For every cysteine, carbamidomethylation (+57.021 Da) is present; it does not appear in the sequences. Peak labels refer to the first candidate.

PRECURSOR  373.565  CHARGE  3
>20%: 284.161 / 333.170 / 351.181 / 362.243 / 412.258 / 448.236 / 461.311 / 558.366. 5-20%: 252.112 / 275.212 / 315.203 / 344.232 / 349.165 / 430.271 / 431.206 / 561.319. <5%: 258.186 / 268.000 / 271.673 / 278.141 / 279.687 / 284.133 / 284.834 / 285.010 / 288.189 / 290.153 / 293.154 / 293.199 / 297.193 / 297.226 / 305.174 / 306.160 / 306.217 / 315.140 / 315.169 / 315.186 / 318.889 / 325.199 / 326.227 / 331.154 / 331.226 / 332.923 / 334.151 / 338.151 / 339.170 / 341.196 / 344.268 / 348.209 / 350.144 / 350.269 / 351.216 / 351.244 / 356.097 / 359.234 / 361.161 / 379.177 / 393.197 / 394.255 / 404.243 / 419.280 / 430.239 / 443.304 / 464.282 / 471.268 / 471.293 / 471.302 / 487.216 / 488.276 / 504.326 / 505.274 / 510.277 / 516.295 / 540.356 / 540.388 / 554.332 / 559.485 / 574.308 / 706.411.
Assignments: y2 (275.212), y3 (362.243), y4 (461.311), y5 (558.366), y5²⁺ (279.687), b2 (252.112), b3 (351.181), b4 (448.236), b5 (561.319), y2-NH3 (258.186), y3-H2O (344.232), y4-H2O (443.304), y5-H2O (540.356), b3-H2O (333.170), b3-NH3 (334.151), b4-NH3 (431.206), PVS internal (284.161), VSK-H2O internal (297.193), VSK internal (315.203), PVSK internal (412.258)
Match: HNVPIPVSKK
Confidence: 99%
Runners-up: none found
Molecular formula: C51H87N15O13
Theoretical neutral mass: 1117.6608 Da
Matched intensity: 70%
Bond coverage: 7 of 9
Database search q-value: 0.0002
Source protein: argininosuccinate synthase (LOC123442236, A0A8I7B3H4)
Taxon: Hordeum vulgare
Observed mass: 1117.673 Da
Residues the ladder does not order: H1-N2

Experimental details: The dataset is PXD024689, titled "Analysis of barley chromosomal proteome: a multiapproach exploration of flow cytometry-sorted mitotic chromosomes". Species: Hordeum vulgare. Experimental condition: strain: Morex. Digestion was done with trypsin. Data were collected on maXis.